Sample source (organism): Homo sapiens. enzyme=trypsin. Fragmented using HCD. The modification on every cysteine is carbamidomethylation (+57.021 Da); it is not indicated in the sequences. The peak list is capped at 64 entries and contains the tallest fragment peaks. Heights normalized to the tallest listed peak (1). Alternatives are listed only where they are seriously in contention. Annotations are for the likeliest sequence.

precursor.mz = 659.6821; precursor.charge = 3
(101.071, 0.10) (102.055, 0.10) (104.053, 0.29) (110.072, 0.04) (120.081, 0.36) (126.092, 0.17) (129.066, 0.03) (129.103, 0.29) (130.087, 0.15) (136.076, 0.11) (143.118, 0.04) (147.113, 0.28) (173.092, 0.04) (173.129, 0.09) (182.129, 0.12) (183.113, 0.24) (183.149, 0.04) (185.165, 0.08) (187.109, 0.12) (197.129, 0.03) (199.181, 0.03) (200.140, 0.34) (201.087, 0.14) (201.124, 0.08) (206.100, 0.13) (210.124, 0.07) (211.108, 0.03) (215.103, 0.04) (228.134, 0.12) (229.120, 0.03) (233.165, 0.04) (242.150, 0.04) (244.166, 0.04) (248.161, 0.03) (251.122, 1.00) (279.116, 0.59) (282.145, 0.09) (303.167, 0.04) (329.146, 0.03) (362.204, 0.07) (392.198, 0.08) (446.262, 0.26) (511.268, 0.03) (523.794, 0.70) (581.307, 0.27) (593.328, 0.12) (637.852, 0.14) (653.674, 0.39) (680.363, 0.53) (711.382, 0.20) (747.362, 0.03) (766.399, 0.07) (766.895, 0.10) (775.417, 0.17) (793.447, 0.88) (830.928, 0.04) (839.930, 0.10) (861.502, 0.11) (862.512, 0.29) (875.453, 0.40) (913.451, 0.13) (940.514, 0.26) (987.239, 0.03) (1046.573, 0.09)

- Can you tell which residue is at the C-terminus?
  That is lysine (K).

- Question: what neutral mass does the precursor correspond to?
  Computed: 1976.024 Da. Method: (m/z − 1.00728) × 3.

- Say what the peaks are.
  147.113 = y1 | 362.204 = y4 | 1046.573 = y11 | 523.794 = y11++ | 581.307 = y12++ | 637.852 = y13++ | 711.382 = y14++ | 775.417 = y15++ | 839.930 = y16++ | 875.453 = y17++ | 228.134 = b2 | 129.103 = y1-H2O | 130.087 = y1-NH3 | 201.124 = y2-NH3 | 173.092 = y4-NH3++ | 766.895 = y15-NH3++ | 830.928 = y16-H2O++ | 210.124 = b2-H2O | 211.108 = b2-NH3 | 282.145 = b3-NH3 | 913.451 = b8-H2O | 101.071 = a1 | 200.140 = a2 | 653.674 = prec-H2O+++ | 129.066 = int(GA) | 201.087 = int(AE) | 229.120 = int(LN(+0.98)) | 329.146 = int(AEQ) | 102.055 = imm E | 104.053 = imm M | 120.081 = imm F

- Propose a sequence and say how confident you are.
  QVAEQFLN(+0.98)MRGGLGLSGAK
Certainty: 99%
Other possibilities: none

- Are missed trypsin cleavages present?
  missed=1; after R10.

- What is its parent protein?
  Cytochrome b-c1 complex subunit 2, mitochondrial (UQCRC2, P22695), residues 232 to 250.